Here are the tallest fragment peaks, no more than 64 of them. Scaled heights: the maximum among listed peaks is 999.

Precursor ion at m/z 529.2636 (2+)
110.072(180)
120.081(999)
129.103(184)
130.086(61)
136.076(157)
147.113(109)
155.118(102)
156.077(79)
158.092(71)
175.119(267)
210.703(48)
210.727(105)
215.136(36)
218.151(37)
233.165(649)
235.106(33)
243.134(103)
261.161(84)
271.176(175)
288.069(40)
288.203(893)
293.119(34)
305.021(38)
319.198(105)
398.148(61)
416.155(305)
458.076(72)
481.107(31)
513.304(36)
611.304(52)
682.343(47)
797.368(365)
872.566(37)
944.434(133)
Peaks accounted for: imm(F) 120.08 | y1-H2O+ 129.10 | y1-NH3+ 130.09 | imm(Y) 136.08 | y1+ 147.11 | y2+ 218.15 | a2+ 233.17 | AY internal 235.11 | b2+ 261.16 | y3+ 319.20 | y5+ 611.30 | y6+ 682.34 | y7+ 797.37 | y8+ 944.43
Assignment: LFDAYQ[Deamidated]TAK, firm, 98%
Mods: deamidation on Q6 | Formula: C49H72N10O16 | Precursor mass error: -0.1 ppm | Intensity explained: 53% | Protein's organism: Bacillus subtilis | Measured neutral mass: 1056.513 Da | Order not fixed by the main ion series: Y5-Q6

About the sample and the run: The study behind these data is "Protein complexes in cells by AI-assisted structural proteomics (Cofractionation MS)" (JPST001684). Taxonomy: Bacillus subtilis subsp. subtilis str. 168. Conditions of this sample: strain: 168. Digested with trypsin. Acquired on Q Exactive.